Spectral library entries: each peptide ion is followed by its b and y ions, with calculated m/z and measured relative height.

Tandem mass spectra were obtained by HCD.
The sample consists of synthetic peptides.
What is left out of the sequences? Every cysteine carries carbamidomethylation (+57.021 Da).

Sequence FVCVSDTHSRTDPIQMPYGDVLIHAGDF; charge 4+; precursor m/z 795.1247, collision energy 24
166.086;8 (y1),
247.144;14 (b2),
281.113;3 (y2),
386.703;2 (y7++),
407.175;7 (b3),
436.237;3 (y8++),
546.231;20 (y5),
581.942;35 (b15+++),
625.622;7 (b16+++),
652.320;68 (y12++),
657.973;3 (b17+++),
659.315;23 (y6),
703.312;12 (b12++),
717.840;11 (y13++),
751.838;6 (b13++),
769.677;3 (b20+++),
772.399;27 (y7),
790.383;29 (y21+++),
808.380;27 (b14++),
871.467;11 (y8),
872.410;100 (b15++),
891.419;4 (y24+++),
923.776;4 (b24+++),
924.441;11 (y25+++),
937.930;90 (b16++),
966.462;3 (b26+++),
977.785;9 (y26+++),
986.494;10 (y9),
1004.804;8 (b27+++),
1043.516;31 (y10),
1067.988;7 (b18++),
1096.499;3 (b19++),
1154.012;19 (b20++),
1203.546;12 (b21++),
1206.579;12 (y11),
1303.632;39 (y12),
1405.616;6 (b12),
1434.672;5 (y13)

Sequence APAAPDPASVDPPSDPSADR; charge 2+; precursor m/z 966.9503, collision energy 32
169.097;18 (b2),
175.119;10 (y1),
240.134;43 (b3),
290.146;1 (y2),
311.171;28 (b4),
361.183;1 (y3),
408.224;2 (b5),
448.215;1 (y4),
523.251;13 (b6),
545.268;84 (y5),
620.304;2 (b7),
660.295;1 (y6),
691.341;2 (b8),
705.828;4 (y14++),
747.327;2 (y7),
778.373;1 (b9),
811.868;3 (y16++),
844.380;4 (y8),
847.387;1 (y17++),
877.441;2 (b10),
931.432;1 (y19++),
941.432;100 (y9),
992.468;10 (b11),
1056.459;6 (y10),
1155.528;2 (y11),
1242.560;3 (y12),
1313.597;1 (y13),
1388.633;1 (b15),
1410.650;11 (y14),
1525.677;1 (y15),
1622.729;5 (y16)

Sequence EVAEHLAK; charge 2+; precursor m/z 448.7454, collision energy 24
147.113;19 (y1),
218.150;17 (y2),
229.118;20 (b2),
331.234;12 (y3),
334.690;33 (y6++),
384.224;9 (y7++),
468.293;28 (y4),
597.336;17 (y5),
668.373;100 (y6)

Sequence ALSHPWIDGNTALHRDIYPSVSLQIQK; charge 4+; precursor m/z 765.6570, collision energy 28
147.113;28 (y1),
185.128;11 (b2),
275.171;18 (y2),
315.203;4 (y5++),
388.255;21 (y3),
409.219;38 (b4),
500.295;89 (y9++),
506.272;4 (b5),
516.314;17 (y4),
546.267;4 (b10++),
581.827;12 (y10++),
595.632;49 (b16+++),
596.791;19 (b11++),
629.398;18 (y5),
633.327;42 (b17+++),
687.682;65 (b18+++),
688.852;7 (b13++),
692.352;13 (b6),
714.055;8 (y19+++),
716.430;90 (y6),
720.032;11 (b19+++),
749.043;24 (b20+++),
773.933;6 (y13++),
782.066;6 (b21+++),
811.077;10 (b22+++),
815.499;38 (y7),
835.432;5 (b15++),
842.462;36 (y14++),
852.119;4 (y22+++),
884.470;59 (y23+++),
891.458;9 (b24+++),
892.945;30 (b16++),
899.005;37 (y15++),
902.531;45 (y8),
920.462;24 (b8),
934.523;20 (y16++),
949.487;46 (b17++),
959.167;7 (y25+++),
977.484;8 (b9),
985.047;10 (y17++),
999.583;100 (y9),
1031.019;95 (b18++),
1070.579;8 (y19++),
1091.527;18 (b10),
1123.061;7 (b20++),
1128.093;8 (y20++),
1162.647;7 (y10),
1172.595;5 (b21++),
1184.635;6 (y21++),
1263.612;8 (b12),
1277.674;4 (y22++),
1326.201;8 (y23++)

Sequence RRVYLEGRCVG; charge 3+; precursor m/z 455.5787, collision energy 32
157.108;23 (b2++),
175.108;7 (y2),
206.643;8 (b3++),
288.174;8 (b4++),
313.210;3 (b2),
335.138;7 (y3),
344.716;7 (b5++),
409.238;25 (b6++),
437.748;13 (b7++),
491.239;4 (y4),
515.799;28 (b8++),
548.261;82 (y5),
604.814;5 (y10++),
677.304;100 (y6),
790.388;30 (y7),
953.451;14 (y8),
1052.519;10 (y9)

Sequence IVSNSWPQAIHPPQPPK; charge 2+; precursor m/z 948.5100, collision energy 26
213.160;3 (b2),
341.218;42 (y3),
501.267;6 (b5),
605.341;20 (y11++),
663.382;62 (y6),
687.346;14 (b6),
698.380;11 (y12++),
800.441;25 (y7),
842.434;25 (y15++),
984.562;3 (y9),
1209.674;100 (y11),
1233.637;32 (b11),
1555.802;11 (b14)

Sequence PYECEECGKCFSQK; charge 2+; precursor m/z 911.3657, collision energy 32
147.113;18 (y1),
261.123;100 (b2),
275.171;27 (y2),
362.203;40 (y3),
390.166;71 (b3),
509.272;23 (y4),
550.197;28 (b4),
669.302;51 (y5),
679.239;23 (b5),
716.786;35 (y11++),
781.308;50 (y12++),
797.397;17 (y6),
808.282;21 (b6),
854.419;56 (y7),
862.839;60 (y13++),
1014.450;51 (y8),
1143.492;47 (y9),
1272.535;63 (y10),
1432.565;66 (y11),
1460.528;37 (b11),
1561.608;26 (y12)

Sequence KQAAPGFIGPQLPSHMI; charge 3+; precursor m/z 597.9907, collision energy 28
110.071;16 (imm. H),
132.102;82 (y1),
292.647;10 (y5++),
399.235;18 (b4),
407.235;11 (b8++),
461.744;44 (y8++),
490.255;22 (y9++),
553.309;25 (b6),
584.286;72 (y5),
697.368;40 (y13++),
697.370;40 (y6),
700.378;100 (b7),
813.462;33 (b8),
830.935;19 (b16++),
870.483;28 (b9),
922.482;23 (y8),
979.503;30 (y9)

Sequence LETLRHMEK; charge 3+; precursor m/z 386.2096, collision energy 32
147.113;100 (y1),
243.134;28 (b2),
272.631;1 (y4++),
276.155;38 (y2),
344.182;2 (b3),
350.682;4 (y5++),
407.196;22 (y3),
457.747;91 (y7++),
505.758;3 (b8++),
522.269;72 (y8++),
544.255;18 (y4),
613.367;4 (b5),
700.356;21 (y5),
813.440;21 (y6),
914.488;7 (y7)

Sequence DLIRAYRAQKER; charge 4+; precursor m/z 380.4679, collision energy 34
152.584;1 (y2++),
175.119;10 (y1),
216.632;1 (y3++),
229.118;2 (b2),
249.655;1 (b4++),
280.661;1 (y4++),
304.162;4 (y2),
316.180;1 (y5++),
317.510;1 (y7+++),
341.189;1 (y8+++),
342.202;1 (b3),
363.205;1 (b9+++),
393.223;18 (y9+++),
394.230;2 (y6++),
405.903;1 (b10+++),
430.918;100 (y10+++),
432.257;2 (y3),
444.756;1 (b7++),
468.613;15 (y11+++),
475.762;2 (y7++),
511.281;7 (y8++),
544.304;1 (b9++),
560.315;1 (y4),
569.341;1 (b5),
589.331;1 (y9++),
608.352;1 (b10++),
631.352;1 (y5)

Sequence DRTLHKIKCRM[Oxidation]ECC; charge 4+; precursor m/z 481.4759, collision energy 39
179.048;76 (y1),
251.145;3 (b6+++),
272.135;11 (b2),
312.167;15 (b5++),
339.079;9 (y2),
373.183;28 (b3),
376.214;100 (b6++),
432.756;38 (b7++),
436.915;8 (b10+++),
485.927;3 (b11+++),
486.267;62 (b4),
496.804;3 (b8++),
528.941;11 (b12+++),
582.285;4 (b13+++),
586.738;2 (y8++),
623.326;58 (b5),
650.785;3 (y9++),
654.870;1 (b10++),
751.421;12 (b6),
864.505;3 (b7),
904.431;1 (y13++)

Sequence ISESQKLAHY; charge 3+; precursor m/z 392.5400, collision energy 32
182.081;20 (y1),
201.123;7 (b2),
316.182;2 (y5++),
319.140;100 (y2),
380.211;2 (y6++),
390.177;41 (y3),
423.727;33 (y7++),
488.248;9 (y8++),
503.261;40 (y4),
531.764;39 (y9++),
631.356;51 (y5),
673.352;12 (b6),
759.415;10 (y6),
846.447;56 (y7),
975.489;2 (y8)